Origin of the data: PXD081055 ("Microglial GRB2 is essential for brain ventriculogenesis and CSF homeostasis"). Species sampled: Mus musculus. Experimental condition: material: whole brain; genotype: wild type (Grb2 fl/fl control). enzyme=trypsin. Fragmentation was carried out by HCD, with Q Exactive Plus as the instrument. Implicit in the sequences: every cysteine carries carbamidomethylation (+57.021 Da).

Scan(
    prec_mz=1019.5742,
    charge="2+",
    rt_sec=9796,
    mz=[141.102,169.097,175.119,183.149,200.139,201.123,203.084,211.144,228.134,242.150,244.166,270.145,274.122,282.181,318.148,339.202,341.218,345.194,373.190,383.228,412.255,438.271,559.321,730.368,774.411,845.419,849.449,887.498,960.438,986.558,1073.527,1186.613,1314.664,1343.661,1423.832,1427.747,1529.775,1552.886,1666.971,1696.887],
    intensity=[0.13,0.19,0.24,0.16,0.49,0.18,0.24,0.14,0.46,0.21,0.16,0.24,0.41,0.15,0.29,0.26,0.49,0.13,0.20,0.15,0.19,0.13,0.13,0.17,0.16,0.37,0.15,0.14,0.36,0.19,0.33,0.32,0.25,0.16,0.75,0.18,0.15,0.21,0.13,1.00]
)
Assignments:
  244.17 y2
  412.26 y4
  559.32 y5
  774.41 y7
  887.50 y8
  986.56 y9
  1423.83 y13
  1552.89 y14
  203.08 b2
  274.12 b3
  373.19 b4
  345.19 a4
  339.20 internal PLQ
  341.22 internal LQV
  438.27 internal PLQV
Peptide: AMAVLEPLQVVITNFPAPK
Match probability: 95%
Chemical formula: C95H156N22O25S
Monoisotopic mass: 2037.1333 Da
Cleavages seen: 11 of 18
Organism: Mus musculus
Measured neutral mass: 2037.134 Da